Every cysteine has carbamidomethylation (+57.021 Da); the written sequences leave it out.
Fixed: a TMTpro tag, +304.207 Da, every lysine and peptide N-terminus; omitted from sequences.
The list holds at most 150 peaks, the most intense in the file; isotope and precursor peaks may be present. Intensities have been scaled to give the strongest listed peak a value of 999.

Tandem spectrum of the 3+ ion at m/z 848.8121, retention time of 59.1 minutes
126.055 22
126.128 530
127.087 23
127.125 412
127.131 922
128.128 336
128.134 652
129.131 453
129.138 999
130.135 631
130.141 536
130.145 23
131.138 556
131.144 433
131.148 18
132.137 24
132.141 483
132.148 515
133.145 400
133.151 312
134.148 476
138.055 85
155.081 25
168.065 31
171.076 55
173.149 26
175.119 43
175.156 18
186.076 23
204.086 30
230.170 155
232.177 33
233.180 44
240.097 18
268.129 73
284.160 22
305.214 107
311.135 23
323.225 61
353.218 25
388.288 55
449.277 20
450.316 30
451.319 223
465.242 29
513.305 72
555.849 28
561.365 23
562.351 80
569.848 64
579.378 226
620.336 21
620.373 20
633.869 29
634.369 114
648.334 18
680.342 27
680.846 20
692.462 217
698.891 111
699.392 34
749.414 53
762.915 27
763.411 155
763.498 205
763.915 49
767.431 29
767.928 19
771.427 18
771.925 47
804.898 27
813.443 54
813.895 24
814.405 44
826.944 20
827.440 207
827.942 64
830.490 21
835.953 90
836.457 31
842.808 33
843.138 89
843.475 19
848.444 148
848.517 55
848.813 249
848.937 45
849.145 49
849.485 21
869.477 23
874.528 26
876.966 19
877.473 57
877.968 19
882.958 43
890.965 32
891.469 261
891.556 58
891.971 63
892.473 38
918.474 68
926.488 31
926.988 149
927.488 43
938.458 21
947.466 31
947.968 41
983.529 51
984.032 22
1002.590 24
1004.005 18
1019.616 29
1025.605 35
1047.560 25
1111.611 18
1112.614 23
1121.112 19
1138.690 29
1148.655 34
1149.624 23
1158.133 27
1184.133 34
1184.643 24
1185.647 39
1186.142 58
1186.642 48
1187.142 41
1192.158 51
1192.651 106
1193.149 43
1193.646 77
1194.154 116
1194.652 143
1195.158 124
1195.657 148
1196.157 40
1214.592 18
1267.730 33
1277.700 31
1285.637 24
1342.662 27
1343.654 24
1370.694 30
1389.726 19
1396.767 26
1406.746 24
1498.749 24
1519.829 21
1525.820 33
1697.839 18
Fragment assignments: 451.319 y1+ | 579.378 y2+ | 692.462 y3+ | 763.498 y4+ | 891.556 y5+ | 1019.616 y6+ | 1148.655 y7+ | 1277.700 y8+ | 1406.746 y9+ | 1519.829 y10+ | 465.242 b1+ | 449.277 b2++ | 1025.605 b3+ | 513.305 b3++ | 1138.690 b4+ | 569.848 b4++ | 1267.730 b5+ | 634.369 b5++ | 1396.767 b6+ | 698.891 b6++ | 1525.820 b7+ | 763.411 b7++ | 827.440 b8++ | 891.469 b9++ | 926.988 b10++ | 983.529 b11++ | 1047.560 b12++ | 561.365 y2-H2O+ | 562.351 y2-NH3+ | 874.528 y5-NH3+ | 1002.590 y6-NH3+ | 1389.726 y9-NH3+ | 882.958 b9-NH3++ | 918.474 b10-NH3++ | 842.808 p-H2O+++ | 843.138 p-NH3+++ | 848.813 p+++ | 305.214 whole tag | 126.128 reporter ion | 127.125 reporter ion | 127.131 reporter ion | 128.128 reporter ion | 128.134 reporter ion | 129.131 reporter ion | 129.138 reporter ion | 130.135 reporter ion | 130.141 reporter ion | 130.145 reporter ion | 131.138 reporter ion | 131.144 reporter ion | 131.148 reporter ion | 132.137 reporter ion | 132.141 reporter ion | 132.148 reporter ion | 133.145 reporter ion | 133.151 reporter ion | 134.148 reporter ion | 699.392 b6++ isotope | 763.915 b7++ isotope | 827.942 b8++ isotope | 843.475 p-NH3+++ isotope | 849.145 p+++ isotope | 849.485 p+++ 2nd isotope | 891.971 b9++ isotope | 892.473 b9++ 2nd isotope | 927.488 b10++ isotope | 984.032 b11++ isotope
Sequences that fit: {"CKQLEEEQQALQK": 0.99}
PTMs: only the fixed ones | Molecular formula: C91[13C]21H189N23[15N]6O34S | Mass error: -2.1 ppm | Explained intensity: 78% | Cleavages seen: 12 of 12 | Precursor neutral mass: 2543.414 Da

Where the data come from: The sample was sourced from Homo sapiens. The sample was digested using trypsin. Acquisition details: instrument Orbitrap Exploris 480, fragmentation HCD.